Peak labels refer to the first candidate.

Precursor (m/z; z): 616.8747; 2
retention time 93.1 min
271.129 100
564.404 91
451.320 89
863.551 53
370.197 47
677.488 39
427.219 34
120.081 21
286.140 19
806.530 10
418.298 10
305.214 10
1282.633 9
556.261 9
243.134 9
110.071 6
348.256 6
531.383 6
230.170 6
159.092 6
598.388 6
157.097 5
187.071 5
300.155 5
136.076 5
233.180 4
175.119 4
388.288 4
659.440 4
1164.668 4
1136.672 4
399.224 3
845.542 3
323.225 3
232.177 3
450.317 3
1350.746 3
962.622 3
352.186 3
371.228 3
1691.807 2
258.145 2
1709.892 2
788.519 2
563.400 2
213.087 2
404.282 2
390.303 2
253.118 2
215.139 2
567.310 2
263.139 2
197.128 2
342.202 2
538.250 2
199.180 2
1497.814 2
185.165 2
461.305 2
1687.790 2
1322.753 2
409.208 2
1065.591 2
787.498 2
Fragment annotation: {"157.10": "int. VG", "187.07": "int. GE", "243.13": "a2", "253.12": "b2-H2O", "271.13": "b2", "286.14": "int. VGE", "300.16": "int. GEI", "305.21": "tag ion", "342.20": "a3", "352.19": "b3-H2O", "370.20": "b3", "399.22": "a4", "409.21": "b4-H2O", "427.22": "b4", "451.32": "y1", "538.25": "b5-H2O", "556.26": "b5", "564.40": "y2", "677.49": "y3", "788.52": "y4-H2O", "806.53": "y4", "845.54": "y5-H2O", "863.55": "y5", "962.62": "y6"}
Top hit: [+42.0106]-DLVGEILK[+304.2071] (70%); else [+42.0106]-DVLGEILK[+304.2071] (5%); else none of these (25%)
The peaks leave doubt about the order of one residue pair.
Observed mass: 1231.735 Da

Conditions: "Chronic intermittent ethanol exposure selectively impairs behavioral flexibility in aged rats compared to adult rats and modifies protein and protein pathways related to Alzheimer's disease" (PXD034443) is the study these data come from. The origin of the sample is Rattus norvegicus. The sample: material: hippocampus; time: aged (70 weeks old at start); tmt mix: ethanol gavage and water gavage rats; fraction: 16. Enzyme used for proteolysis: trypsin. The experiment used Q Exactive HF as its mass spectrometer.